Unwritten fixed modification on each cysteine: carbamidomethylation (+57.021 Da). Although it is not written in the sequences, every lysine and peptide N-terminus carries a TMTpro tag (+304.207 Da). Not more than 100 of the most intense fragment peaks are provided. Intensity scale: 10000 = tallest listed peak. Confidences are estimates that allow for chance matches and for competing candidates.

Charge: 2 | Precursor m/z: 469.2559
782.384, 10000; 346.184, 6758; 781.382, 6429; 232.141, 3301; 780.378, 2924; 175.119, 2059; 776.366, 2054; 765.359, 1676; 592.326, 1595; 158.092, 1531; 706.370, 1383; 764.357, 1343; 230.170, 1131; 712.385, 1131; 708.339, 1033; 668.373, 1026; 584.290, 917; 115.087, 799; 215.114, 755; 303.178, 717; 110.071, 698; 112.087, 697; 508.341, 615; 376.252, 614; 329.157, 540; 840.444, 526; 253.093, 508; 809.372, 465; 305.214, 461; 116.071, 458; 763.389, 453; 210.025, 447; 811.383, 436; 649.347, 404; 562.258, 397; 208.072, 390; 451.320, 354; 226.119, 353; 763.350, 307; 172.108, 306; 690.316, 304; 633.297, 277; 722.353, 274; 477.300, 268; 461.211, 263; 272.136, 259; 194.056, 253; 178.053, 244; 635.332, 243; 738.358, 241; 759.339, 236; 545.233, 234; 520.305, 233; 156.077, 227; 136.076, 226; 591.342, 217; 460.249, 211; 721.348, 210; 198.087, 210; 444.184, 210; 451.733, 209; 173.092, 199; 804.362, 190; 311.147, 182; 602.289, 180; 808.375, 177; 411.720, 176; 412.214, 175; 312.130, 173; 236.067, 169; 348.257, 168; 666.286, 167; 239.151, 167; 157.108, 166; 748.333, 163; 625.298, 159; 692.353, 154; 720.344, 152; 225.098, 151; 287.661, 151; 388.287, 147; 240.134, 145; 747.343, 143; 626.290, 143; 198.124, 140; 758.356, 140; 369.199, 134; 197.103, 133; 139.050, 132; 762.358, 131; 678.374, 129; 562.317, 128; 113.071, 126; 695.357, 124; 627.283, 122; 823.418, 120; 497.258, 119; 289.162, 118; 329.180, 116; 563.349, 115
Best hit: ATDGGGR [0.99]
Monoisotopic mass: 936.4949 Da
Error: +2.4 ppm
Matched intensity: 33%
Cleavages seen: 6 of 6
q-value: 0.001
Observed mass: 936.497 Da
Ion assignments: 112.087 -> immonium R-NH3 | 157.108 -> y1-H2O | 158.092 -> y1-NH3 | 175.119 -> y1 | 215.114 -> y2-NH3 | 232.141 -> y2 | 272.136 -> y3-NH3 | 289.162 -> y3 | 305.214 -> whole tag | 329.157 -> y4-NH3 | 346.184 -> y4 | 348.257 -> a1 | 376.252 -> b1 | 444.184 -> y5-NH3 | 460.249 -> precursor-H2O²⁺ | 461.211 -> y5 | 477.300 -> b2 | 545.233 -> y6-NH3 | 562.258 -> y6 | 592.326 -> b3 | 649.347 -> b4 | 678.374 -> a5 | 706.370 -> b5 | 763.389 -> b6

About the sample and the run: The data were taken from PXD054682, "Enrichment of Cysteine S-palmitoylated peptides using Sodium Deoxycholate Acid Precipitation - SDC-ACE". The study covers Acyrthosiphon pisum and Mus musculus. The study introduces SDC-ACE, an enrichment method for S-palmitoylated peptides based on their co-precipitation with sodium deoxycholate under acidic conditions. It is applied to mouse brain, to six mouse tissues compared by TMTpro labelling, and to brains of diabetic db/db mice versus wild type. Experimental condition: material: tissue membrane protein fraction (pooled TMT mix of six tissues); tmt channels: kidney, heart, brain, liver, brown adipose tissue, white adipose tissue (2 replicates each), tissue mixture; extract: SDC-ACE enriched de-palmitoylated peptides; method: TMTpro labelling, high pH RP fractionation, Orbitrap Exploris 480, HCD; fraction: high pH fraction 04. The protein sample was treated with trypsin for digestion. Fragmentation method: HCD.